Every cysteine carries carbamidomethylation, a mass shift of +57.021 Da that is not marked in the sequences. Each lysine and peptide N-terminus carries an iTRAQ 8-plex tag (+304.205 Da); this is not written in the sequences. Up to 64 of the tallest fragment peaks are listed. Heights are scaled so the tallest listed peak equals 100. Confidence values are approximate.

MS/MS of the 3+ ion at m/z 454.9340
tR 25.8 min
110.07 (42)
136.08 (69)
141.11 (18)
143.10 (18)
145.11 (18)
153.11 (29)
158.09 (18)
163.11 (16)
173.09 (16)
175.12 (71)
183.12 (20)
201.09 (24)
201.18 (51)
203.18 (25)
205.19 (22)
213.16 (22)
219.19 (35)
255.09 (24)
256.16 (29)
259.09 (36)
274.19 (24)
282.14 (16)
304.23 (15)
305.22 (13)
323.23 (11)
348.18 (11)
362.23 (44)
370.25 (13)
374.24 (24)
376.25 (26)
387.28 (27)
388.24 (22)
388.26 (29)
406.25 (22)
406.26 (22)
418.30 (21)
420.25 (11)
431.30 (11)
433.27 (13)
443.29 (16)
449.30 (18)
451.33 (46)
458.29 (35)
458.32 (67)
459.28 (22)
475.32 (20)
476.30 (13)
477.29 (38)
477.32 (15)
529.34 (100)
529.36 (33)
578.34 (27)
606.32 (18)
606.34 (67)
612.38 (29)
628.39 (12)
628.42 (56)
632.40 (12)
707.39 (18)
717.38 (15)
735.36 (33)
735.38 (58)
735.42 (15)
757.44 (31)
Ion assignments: 529.34 y5, 175.12 y1, 606.34 b3, 458.32 y4, 735.38 b4, 628.42 y6, 477.29 b2, 757.44 y7, 256.16 internal-AAL, 578.34 a3, 387.28 y3, 274.19 y2, 459.28 b2-H2O, 406.26 b1, 449.30 a2, 158.09 y1-NH3, 707.39 a4, 717.38 b4-H2O, 370.25 y3-NH3
Sequence: TAEEVAALVR
Probability correct: 0.99
Close rivals: none close
Modifications: only the fixed ones
Formula: C52[13C]7H103N16[15N]O19
Calculated mass: 1361.7821 Da
Precursor error: -1.4 ppm
Protein match: MPN domain-containing protein (Ahy_A07g037399, A0A445CIN5)
Residues: 1851-1860
Species: Arachis hypogaea
Observed mass: 1361.780 Da
Residues the ladder does not order: none

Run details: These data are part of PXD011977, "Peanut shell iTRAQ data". The sample was prepared from Arachis hypogaea. Experimental condition: run type: fraction series; material: shell; extract: high-pH reversed-phase peptide fraction; itraq channels: mixed treatment conditions. For digestion, trypsin was used. The experiment used TripleTOF 5600 as its mass spectrometer.